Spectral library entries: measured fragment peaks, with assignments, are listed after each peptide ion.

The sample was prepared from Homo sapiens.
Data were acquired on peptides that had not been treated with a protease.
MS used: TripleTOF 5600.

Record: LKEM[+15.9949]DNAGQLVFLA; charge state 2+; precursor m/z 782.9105
110.074 = 28
120.082 = 100 [imm F]
129.102 = 45
136.076 = 46
186.086 = 28
203.137 = 42 [y2]
219.150 = 20
233.165 = 83
242.186 = 21 [b2]
247.138 = 15
257.126 = 36 [AGQ internal]
257.222 = 15
261.160 = 64
319.115 = 17
350.199 = 15
455.280 = 18
493.718 = 14 [b9-NH3++]
502.224 = 21 [b9++]
518.267 = 14 [b4]
559.183 = 19
608.295 = 16 [b11++]
818.359 = 29 [b7]
818.392 = 15
858.361 = 25 [b8-NH3]
875.354 = 14
875.399 = 30 [b8]
892.419 = 24
939.452 = 17 [b9-CH4SO]
939.468 = 27
939.489 = 15
986.455 = 21
1003.402 = 17
1003.431 = 59
1003.443 = 32
1003.451 = 52 [b9]
1003.461 = 75
1003.470 = 48
1003.498 = 15
1052.534 = 13 [b10-CH4SO]
1052.559 = 23
1088.582 = 23
1116.503 = 17
1116.520 = 56
1116.534 = 32 [b10]
1116.544 = 59
1116.564 = 20
1116.578 = 18
1151.605 = 21 [b11-CH4SO]
1215.554 = 17
1215.586 = 51
1215.602 = 30 [b11]
1215.613 = 42
1215.627 = 26
1215.638 = 48
1215.653 = 23
1232.569 = 14
1345.664 = 16 [b12-NH3]
1362.639 = 27
1362.659 = 15
1362.684 = 39 [b12]
1409.550 = 16
1475.771 = 15 [b13]
1564.814 = 17
1948.932 = 14
Confidence: 99%